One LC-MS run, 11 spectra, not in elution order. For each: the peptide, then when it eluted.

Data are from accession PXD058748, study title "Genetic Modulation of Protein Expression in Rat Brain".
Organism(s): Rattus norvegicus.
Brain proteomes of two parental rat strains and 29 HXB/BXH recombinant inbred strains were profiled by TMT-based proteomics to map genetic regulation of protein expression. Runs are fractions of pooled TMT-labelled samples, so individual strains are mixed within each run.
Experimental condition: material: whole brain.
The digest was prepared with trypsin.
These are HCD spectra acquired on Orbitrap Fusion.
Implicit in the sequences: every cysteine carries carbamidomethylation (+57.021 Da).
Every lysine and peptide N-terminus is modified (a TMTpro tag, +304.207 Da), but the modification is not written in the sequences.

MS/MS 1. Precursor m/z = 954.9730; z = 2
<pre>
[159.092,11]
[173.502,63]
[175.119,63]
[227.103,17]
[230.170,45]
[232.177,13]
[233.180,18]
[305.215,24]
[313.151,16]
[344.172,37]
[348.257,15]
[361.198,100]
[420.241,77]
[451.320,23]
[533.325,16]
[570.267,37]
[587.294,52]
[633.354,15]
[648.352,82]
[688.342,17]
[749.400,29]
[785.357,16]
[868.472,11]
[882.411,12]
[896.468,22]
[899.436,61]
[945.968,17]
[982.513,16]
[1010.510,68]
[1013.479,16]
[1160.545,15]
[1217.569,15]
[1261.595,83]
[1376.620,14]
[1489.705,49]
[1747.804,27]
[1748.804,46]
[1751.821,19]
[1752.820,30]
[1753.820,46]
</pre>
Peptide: DLDTFNPNTPEWR
Est. probability: 0.99
Annotated peaks: [(361.198, "y2"), (1261.595, "y10"), (648.352, "b3"), (420.241, "b1"), (1010.510, "b6"), (175.119, "y1"), (899.436, "y7"), (587.294, "y4"), (1489.705, "y12"), (344.172, "y2-NH3"), (570.267, "y4-NH3"), (749.400, "b4"), (305.215, "tag ion"), (896.468, "b5"), (227.103, "internal-PE"), (945.968, "precursor-H2O^2"), (688.342, "y5"), (982.513, "a6"), (1013.479, "y8"), (533.325, "b2"), (313.151, "internal-PNT"), (785.357, "y6-NH3"), (1160.545, "y9"), (1376.620, "y11"), (882.411, "y7-NH3"), (868.472, "a5"), (159.092, "immonium W")]
Recorded at 66.1 min

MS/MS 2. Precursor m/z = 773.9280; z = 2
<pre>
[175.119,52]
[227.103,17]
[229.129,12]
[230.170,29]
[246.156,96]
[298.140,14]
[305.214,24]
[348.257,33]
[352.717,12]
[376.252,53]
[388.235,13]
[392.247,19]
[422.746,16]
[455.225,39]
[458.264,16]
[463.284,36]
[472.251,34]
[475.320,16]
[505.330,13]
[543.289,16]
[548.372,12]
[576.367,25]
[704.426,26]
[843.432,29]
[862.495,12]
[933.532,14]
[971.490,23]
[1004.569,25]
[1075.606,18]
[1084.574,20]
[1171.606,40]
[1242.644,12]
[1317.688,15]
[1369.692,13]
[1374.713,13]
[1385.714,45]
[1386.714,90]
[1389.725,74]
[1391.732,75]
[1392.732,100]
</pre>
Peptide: ASLQASAAAPEAR
Est. probability: 0.99
Annotated peaks: [(246.156, "y2"), (376.252, "b1"), (175.119, "y1"), (1171.606, "y12"), (455.225, "y4-NH3"), (463.284, "b2"), (472.251, "y4"), (348.257, "a1"), (843.432, "y9"), (704.426, "b4"), (1004.569, "b8"), (576.367, "b3"), (305.214, "tag ion"), (971.490, "y10"), (1084.574, "y11"), (1075.606, "b9"), (227.103, "internal-PE"), (543.289, "y5"), (933.532, "b7"), (298.140, "internal-APE"), (548.372, "a3"), (862.495, "b6"), (229.129, "y2-NH3")]
Recorded at 25.4 min

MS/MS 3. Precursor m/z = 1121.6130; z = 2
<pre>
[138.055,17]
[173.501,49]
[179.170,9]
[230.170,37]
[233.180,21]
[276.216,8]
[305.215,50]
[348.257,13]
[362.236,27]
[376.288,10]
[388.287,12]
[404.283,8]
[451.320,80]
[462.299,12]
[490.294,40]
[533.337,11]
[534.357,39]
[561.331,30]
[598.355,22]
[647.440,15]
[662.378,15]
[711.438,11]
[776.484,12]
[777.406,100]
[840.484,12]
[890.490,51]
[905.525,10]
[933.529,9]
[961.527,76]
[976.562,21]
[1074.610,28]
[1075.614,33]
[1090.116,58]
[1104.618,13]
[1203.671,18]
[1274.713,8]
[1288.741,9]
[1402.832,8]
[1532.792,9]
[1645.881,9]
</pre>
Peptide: GQATDIAIQAEEIM(+15.99)K
Est. probability: 0.99
Annotated peaks: [(777.406, "b5"), (451.320, "y1"), (961.527, "b7"), (890.490, "b6"), (305.215, "tag ion"), (490.294, "b2"), (534.357, "y2-CH4SO"), (1075.614, "b8 isotope"), (561.331, "b3"), (1074.610, "b8"), (362.236, "b1"), (598.355, "y2"), (976.562, "y6-CH4SO"), (647.440, "y3-CH4SO"), (662.378, "b4"), (1104.618, "y7-CH4SO"), (462.299, "a2"), (840.484, "y4"), (776.484, "y4-CH4SO"), (711.438, "y3"), (533.337, "a3"), (905.525, "y5-CH4SO"), (1288.741, "y9-CH4SO"), (933.529, "a7")]
Recorded at 68.4 min

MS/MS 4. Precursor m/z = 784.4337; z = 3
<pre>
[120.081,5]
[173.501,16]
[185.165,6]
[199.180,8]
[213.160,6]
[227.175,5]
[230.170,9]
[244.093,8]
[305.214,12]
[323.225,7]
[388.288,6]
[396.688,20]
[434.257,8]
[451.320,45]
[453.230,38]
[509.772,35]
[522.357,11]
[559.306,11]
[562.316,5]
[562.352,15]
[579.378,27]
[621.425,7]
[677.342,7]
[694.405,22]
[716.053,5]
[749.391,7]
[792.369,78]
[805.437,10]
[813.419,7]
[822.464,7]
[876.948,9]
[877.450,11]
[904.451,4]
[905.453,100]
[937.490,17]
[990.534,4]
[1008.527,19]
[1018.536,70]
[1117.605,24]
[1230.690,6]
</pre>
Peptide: EQDDLLVLLADQDQK
Est. probability: 0.99
Annotated peaks: [(905.453, "b5"), (792.369, "b4"), (1018.536, "b6"), (451.320, "y1"), (579.378, "y2"), (1117.605, "b7"), (694.405, "y3"), (1008.527, "y6"), (937.490, "y5"), (562.352, "y2-NH3"), (305.214, "tag ion"), (805.437, "y4-NH3"), (434.257, "b1"), (244.093, "internal-QD"), (199.180, "internal-LL-CO"), (822.464, "y4"), (677.342, "b3"), (1230.690, "b8"), (185.165, "internal-LV-CO"), (213.160, "internal-LV"), (562.316, "b2"), (227.175, "internal-LL")]
Recorded at 94.1 min

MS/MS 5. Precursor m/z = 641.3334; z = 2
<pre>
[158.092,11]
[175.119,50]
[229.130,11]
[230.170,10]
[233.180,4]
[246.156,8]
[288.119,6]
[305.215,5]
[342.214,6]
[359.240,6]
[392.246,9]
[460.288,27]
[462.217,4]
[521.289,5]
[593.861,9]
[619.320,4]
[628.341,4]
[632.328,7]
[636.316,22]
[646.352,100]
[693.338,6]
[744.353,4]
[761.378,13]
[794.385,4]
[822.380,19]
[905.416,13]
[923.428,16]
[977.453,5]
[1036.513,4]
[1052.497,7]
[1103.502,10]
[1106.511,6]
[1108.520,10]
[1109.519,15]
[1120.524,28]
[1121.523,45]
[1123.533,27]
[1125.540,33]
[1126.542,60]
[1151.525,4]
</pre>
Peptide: SEDGETLAR
Est. probability: 0.99
Annotated peaks: [(646.352, "y6"), (175.119, "y1"), (460.288, "y4"), (636.316, "b3"), (822.380, "b5"), (923.428, "b6"), (761.378, "y7"), (905.416, "b6-H2O"), (229.130, "y2-NH3"), (158.092, "y1-NH3"), (392.246, "b1"), (246.156, "y2"), (632.328, "precursor-H2O^2"), (359.240, "y3"), (342.214, "y3-NH3"), (288.119, "internal-GET"), (693.338, "b4"), (521.289, "b2"), (305.215, "tag ion"), (1036.513, "b7"), (794.385, "a5"), (628.341, "y6-H2O"), (744.353, "y7-NH3")]
Recorded at 16.6 min

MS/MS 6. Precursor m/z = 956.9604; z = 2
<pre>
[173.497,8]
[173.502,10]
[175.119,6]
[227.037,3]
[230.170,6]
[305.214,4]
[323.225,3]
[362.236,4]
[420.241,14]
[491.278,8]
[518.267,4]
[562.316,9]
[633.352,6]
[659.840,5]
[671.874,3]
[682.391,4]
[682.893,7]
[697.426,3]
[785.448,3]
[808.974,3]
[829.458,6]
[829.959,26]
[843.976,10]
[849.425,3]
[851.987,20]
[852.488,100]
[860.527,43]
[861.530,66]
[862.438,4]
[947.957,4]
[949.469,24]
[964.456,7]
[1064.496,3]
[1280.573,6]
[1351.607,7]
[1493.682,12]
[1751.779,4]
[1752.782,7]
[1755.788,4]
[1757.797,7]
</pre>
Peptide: DAAASEDSASSVSQQR
Est. probability: 0.99
Annotated peaks: [(949.469, "y9"), (420.241, "b1"), (1493.682, "y15"), (562.316, "b3"), (491.278, "b2"), (964.456, "b7"), (1351.607, "y13"), (633.352, "b4"), (175.119, "y1"), (1280.573, "y12"), (947.957, "precursor-H2O^2"), (518.267, "y4"), (305.214, "tag ion"), (862.438, "y8"), (1064.496, "y10"), (849.425, "b6")]
Recorded at 15.4 min

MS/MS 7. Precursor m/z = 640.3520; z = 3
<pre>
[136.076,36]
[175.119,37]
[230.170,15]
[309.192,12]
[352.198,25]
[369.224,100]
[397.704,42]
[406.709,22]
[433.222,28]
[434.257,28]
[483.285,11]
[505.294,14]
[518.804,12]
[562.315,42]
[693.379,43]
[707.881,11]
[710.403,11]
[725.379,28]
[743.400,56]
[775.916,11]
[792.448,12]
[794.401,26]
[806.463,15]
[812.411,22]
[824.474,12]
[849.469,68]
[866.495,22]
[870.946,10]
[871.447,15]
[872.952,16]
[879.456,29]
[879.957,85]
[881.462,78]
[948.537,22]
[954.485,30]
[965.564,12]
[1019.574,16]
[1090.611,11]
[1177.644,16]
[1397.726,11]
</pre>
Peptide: EAGYSAAVGVGQRPPR
Est. probability: 0.99
Annotated peaks: [(369.224, "y3"), (849.469, "y8-NH3"), (743.400, "y15^2"), (693.379, "y6-NH3"), (562.315, "b3"), (175.119, "y1"), (136.076, "immonium Y"), (954.485, "b7"), (434.257, "b1"), (725.379, "b4"), (794.401, "b5-H2O"), (352.198, "y3-NH3"), (866.495, "y8"), (948.537, "y9-NH3"), (812.411, "b5"), (1019.574, "y10-NH3"), (1177.644, "y12-NH3"), (505.294, "b2"), (792.448, "y7-NH3"), (965.564, "y9"), (518.804, "y10^2"), (710.403, "y6"), (483.285, "y9^2"), (1397.726, "y14-NH3"), (707.881, "y14^2"), (775.916, "b13^2"), (1090.611, "y11-NH3")]
Recorded at 27.3 min

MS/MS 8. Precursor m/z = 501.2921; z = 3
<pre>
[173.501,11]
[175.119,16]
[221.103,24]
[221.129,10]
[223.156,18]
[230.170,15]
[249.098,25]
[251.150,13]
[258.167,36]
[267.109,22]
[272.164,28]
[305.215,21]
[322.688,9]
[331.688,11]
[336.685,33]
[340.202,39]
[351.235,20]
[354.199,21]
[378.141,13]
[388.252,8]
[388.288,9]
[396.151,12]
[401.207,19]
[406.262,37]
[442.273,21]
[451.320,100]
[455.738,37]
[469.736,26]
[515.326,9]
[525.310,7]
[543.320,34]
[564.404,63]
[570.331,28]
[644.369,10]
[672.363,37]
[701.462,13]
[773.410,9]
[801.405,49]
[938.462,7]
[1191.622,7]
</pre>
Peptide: THEEHLK
Est. probability: 0.99
Annotated peaks: [(451.320, "y1"), (564.404, "y2"), (801.405, "b4"), (406.262, "b1"), (672.363, "b3"), (543.320, "b2"), (336.685, "b3^2"), (272.164, "b2^2"), (469.736, "b5^2"), (249.098, "internal-HE-H2O"), (267.109, "internal-HE"), (305.215, "tag ion"), (351.235, "y3^2"), (401.207, "b4^2"), (223.156, "internal-HL-CO"), (378.141, "internal-HEE-H2O"), (701.462, "y3"), (251.150, "internal-HL"), (396.151, "internal-HEE"), (644.369, "a3"), (773.410, "a4"), (515.326, "a2"), (525.310, "b2-H2O"), (938.462, "b5")]
Recorded at 15.3 min

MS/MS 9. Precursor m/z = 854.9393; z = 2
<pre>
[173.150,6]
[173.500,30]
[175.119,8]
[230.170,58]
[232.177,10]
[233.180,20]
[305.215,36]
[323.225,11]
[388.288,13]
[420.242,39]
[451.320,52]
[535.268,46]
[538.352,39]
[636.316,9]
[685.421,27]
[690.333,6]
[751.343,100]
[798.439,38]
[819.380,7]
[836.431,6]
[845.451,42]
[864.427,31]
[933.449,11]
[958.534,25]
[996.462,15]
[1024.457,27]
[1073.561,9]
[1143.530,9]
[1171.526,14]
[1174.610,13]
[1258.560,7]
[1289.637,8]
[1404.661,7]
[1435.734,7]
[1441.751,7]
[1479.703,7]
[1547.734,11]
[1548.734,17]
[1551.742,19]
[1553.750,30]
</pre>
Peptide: DDTDICFSK
Est. probability: 0.99
Annotated peaks: [(751.343, "b4"), (451.320, "y1"), (535.268, "b2"), (845.451, "y4"), (538.352, "y2"), (420.242, "b1"), (305.215, "tag ion"), (864.427, "b5"), (1024.457, "b6"), (685.421, "y3"), (958.534, "y5"), (996.462, "a6"), (1171.526, "b7"), (1174.610, "y7"), (636.316, "b3"), (1143.530, "a7"), (1073.561, "y6"), (1289.637, "y8"), (1258.560, "b8"), (836.431, "a5")]
Recorded at 50.5 min

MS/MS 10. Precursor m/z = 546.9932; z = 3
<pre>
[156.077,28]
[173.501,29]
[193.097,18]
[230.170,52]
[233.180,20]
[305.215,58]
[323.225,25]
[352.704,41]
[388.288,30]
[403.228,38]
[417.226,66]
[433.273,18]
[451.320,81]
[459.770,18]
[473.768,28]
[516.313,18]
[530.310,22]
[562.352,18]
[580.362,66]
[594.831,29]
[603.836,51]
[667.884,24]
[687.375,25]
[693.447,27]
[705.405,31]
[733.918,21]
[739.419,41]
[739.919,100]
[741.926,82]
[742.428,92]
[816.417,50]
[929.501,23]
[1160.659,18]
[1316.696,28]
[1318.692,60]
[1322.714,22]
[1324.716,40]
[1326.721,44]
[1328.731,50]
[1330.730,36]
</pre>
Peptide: QRDELIEK
Est. probability: 0.99
Annotated peaks: [(451.320, "y1"), (417.226, "b4^2"), (580.362, "y2"), (305.215, "tag ion"), (816.417, "b4-NH3"), (352.704, "b3^2"), (594.831, "b7^2"), (473.768, "b5^2"), (693.447, "y3"), (687.375, "b3-NH3"), (929.501, "b5-NH3"), (530.310, "b6^2"), (562.352, "y2-H2O"), (433.273, "b1")]
Recorded at 30.3 min

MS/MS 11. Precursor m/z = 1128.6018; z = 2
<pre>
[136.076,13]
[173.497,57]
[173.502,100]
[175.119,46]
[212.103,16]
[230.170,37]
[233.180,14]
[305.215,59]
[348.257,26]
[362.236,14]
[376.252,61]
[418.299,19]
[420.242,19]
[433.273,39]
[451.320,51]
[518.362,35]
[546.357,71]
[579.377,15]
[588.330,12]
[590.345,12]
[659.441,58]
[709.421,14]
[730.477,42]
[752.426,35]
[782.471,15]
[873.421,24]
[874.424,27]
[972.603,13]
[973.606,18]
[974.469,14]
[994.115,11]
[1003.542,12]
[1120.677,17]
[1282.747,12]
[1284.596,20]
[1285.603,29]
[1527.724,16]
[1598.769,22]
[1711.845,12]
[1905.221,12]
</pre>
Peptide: AGLLALEFYTPETANWR
Est. probability: 0.99
Annotated peaks: [(546.357, "b3"), (376.252, "b1"), (305.215, "tag ion"), (659.441, "b4"), (175.119, "y1"), (730.477, "b5"), (433.273, "b2"), (518.362, "a3"), (1285.603, "y10 isotope"), (348.257, "a1"), (873.421, "y7"), (1284.596, "y10"), (974.469, "y8"), (972.603, "b7"), (136.076, "immonium Y"), (1282.747, "b9")]
Recorded at 96.4 min